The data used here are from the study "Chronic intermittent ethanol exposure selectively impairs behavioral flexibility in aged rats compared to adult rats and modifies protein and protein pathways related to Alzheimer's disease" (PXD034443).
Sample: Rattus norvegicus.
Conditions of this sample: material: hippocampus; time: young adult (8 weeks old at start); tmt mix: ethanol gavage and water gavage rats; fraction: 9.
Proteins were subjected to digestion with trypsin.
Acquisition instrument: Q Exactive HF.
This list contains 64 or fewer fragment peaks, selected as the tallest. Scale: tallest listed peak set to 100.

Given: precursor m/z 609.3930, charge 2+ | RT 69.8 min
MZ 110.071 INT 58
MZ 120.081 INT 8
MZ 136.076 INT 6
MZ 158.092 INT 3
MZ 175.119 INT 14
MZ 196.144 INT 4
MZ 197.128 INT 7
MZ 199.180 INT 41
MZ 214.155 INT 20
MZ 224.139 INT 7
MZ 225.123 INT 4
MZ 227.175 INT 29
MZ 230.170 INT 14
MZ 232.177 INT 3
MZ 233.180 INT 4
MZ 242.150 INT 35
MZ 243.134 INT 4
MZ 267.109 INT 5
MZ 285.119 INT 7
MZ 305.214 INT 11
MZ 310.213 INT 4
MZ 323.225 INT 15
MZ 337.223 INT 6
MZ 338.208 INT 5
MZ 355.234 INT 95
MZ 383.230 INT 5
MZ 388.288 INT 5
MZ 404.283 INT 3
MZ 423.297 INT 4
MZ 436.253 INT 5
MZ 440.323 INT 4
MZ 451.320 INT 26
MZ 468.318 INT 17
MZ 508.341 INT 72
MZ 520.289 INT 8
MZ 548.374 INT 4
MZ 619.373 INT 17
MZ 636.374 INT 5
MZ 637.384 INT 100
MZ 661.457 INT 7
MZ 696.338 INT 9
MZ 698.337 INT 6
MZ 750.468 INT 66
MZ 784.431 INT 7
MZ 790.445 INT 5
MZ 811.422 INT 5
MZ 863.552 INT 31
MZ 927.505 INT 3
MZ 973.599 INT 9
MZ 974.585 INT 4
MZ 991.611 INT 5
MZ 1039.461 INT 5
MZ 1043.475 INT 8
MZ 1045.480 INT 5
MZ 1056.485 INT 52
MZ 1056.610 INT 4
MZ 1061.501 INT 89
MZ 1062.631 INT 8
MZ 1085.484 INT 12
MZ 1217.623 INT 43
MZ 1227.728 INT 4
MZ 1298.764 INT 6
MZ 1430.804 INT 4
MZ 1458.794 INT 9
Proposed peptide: IIQLIEGK[TMTpro]
Est. probability: 99%
Competing matches: none found
Modified residues: a TMTpro tag on K8
Elemental formula: C50[13C]7H101N11[15N]2O15
Monoisotopic mass: 1216.7716 Da
Error: -0.1 ppm
Explained intensity: 55%
Species: Rattus norvegicus
Neutral mass: 1216.771 Da
Residues the ladder does not order: none
Fragment annotation: 637.38: y3, 355.23: b3, 508.34: y2, 750.47: y4, 199.18: a2, 242.15: internal IQ, 863.55: y5, 227.18: b2, 451.32: y1, 214.16: internal IQ-28, 468.32: b4, 619.37: y3-18, 305.21: intact tag, 973.60: y6-18, 337.22: b3-18, 991.61: y6, 338.21: b3-17, 440.32: a4, 974.59: y6-17, 243.13: internal IE, 225.12: internal IE-18